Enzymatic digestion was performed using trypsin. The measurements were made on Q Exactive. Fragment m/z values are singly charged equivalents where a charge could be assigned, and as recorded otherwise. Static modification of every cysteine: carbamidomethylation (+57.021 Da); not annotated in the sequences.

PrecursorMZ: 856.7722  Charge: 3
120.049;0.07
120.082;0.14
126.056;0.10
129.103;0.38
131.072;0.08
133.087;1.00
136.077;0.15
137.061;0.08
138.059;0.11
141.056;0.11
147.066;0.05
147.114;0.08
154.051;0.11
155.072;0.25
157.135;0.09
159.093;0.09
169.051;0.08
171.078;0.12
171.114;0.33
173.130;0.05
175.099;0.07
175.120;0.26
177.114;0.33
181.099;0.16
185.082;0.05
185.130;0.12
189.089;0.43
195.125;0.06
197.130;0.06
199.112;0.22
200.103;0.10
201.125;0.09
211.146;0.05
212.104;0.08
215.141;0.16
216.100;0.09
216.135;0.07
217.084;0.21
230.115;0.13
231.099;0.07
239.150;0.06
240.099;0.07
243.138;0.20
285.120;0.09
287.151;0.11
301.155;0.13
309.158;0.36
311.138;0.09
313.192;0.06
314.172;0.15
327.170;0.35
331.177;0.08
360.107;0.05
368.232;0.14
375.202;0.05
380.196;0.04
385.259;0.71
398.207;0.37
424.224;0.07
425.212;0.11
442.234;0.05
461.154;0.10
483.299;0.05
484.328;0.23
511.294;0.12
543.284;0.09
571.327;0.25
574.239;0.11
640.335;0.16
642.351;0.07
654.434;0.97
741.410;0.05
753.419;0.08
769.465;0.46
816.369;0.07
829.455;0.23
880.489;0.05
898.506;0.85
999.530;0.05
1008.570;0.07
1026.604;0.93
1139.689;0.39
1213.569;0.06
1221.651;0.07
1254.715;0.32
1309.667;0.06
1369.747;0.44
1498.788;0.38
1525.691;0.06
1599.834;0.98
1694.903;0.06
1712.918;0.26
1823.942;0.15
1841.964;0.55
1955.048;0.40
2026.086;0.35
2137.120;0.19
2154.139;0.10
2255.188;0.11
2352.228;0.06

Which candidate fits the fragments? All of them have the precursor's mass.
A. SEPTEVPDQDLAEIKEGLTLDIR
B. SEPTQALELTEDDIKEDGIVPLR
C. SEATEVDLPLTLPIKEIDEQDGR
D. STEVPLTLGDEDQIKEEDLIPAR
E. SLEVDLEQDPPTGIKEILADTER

B = SEPTQALELTEDDIKEDGIVPLR. Tally of matched b and y ions: 5 for A, 20 for B, 3 for C, 2 for D and 2 for E.

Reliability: very high
Assigned peaks: 175.12 -> y1; 385.26 -> y3; 484.33 -> y4; 654.43 -> y6; 769.47 -> y7; 898.51 -> y8; 1026.60 -> y9; 1139.69 -> y10; 1254.72 -> y11; 1369.75 -> y12; 1498.79 -> y13; 1599.83 -> y14; 1712.92 -> y15; 1841.96 -> y16; 1955.05 -> y17; 2026.09 -> y18; 2154.14 -> y19; 2255.19 -> y20; 2352.23 -> y21; 217.08 -> b2; 368.23 -> y3-NH3; 880.49 -> y8-H2O; 1694.90 -> y15-H2O; 1823.94 -> y16-H2O; 2137.12 -> y19-NH3; 1525.69 -> b14-NH3; 189.09 -> a2; 157.14 -> int. AL-CO; 171.11 -> int. GI; 185.13 -> int. AL; 197.13 -> int. VP; 200.10 -> int. QA; 211.15 -> int. PL; 212.10 -> int. TQ-H2O; 215.14 -> int. LT; 230.12 -> int. TQ; 231.10 -> int. TE; 243.14 -> int. LE; 301.16 -> int. TQA; 309.16 -> int. PTQ-H2O; 313.19 -> int. QAL; 314.17 -> int. ALE; 327.17 -> int. PTQ; 360.11 -> int. EDD; 398.21 -> int. PTQA; 442.23 -> int. QALE; 461.15 -> int. TEDD; 511.29 -> int. PTQAL; 640.34 -> int. PTQALE